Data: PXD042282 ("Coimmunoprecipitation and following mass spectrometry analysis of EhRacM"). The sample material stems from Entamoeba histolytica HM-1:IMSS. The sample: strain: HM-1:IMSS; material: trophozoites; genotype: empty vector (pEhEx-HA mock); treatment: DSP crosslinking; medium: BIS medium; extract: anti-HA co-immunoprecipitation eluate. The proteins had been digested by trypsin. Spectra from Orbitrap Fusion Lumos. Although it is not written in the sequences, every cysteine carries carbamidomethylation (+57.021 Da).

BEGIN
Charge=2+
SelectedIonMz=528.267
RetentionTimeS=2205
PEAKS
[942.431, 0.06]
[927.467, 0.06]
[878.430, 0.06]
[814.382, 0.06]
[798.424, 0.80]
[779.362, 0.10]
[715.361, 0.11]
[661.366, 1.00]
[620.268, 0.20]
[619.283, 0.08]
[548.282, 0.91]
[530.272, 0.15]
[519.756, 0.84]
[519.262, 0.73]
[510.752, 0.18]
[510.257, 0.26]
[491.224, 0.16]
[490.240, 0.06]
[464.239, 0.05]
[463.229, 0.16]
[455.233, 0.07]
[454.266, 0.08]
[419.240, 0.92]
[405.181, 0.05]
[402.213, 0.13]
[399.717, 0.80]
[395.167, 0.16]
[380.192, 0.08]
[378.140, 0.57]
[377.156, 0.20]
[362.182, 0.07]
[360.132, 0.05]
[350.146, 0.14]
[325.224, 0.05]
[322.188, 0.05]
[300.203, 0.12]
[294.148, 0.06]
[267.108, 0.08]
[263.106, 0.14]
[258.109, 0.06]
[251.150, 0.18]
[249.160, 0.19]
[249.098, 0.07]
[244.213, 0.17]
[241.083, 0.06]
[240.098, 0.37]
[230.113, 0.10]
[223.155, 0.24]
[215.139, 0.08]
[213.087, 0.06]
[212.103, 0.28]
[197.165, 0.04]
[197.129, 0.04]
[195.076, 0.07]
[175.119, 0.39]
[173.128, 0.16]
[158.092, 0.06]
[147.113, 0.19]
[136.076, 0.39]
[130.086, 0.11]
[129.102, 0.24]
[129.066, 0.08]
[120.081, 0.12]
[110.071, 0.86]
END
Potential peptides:
- QEHIEPFR (confidence 99%)
Formula: C47H70N14O14
Share of listed intensity explained: 74%
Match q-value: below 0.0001
Neutral mass: 1054.519 Da
Ions assigned:
y1+: 175.119
y2+: 322.188
y3+: 419.240
y4+: 548.282
y5+: 661.366
y6+: 798.424
y6++: 399.717
y7+: 927.467
y7++: 464.239
b2+: 258.109
b3+: 395.167
y1-NH3+: 158.092
y3-NH3+: 402.213
y4-H2O+: 530.272
y7-H2O++: 455.233
b2-H2O+: 240.098
b2-NH3+: 241.083
b3-H2O+: 377.156
b3-NH3+: 378.140
b4-H2O+: 490.240
b4-NH3+: 491.224
b5-H2O+: 619.283
b5-NH3+: 620.268
a2+: 230.113
precursor-H2O++: 519.262
precursor-NH3++: 519.756
int(HI-CO): 223.155
int(EH-H2O): 249.098
int(HI): 251.150
int(EH): 267.108
int(EHI-H2O): 362.182
int(EHI): 380.192
immonium H: 110.071
immonium F: 120.081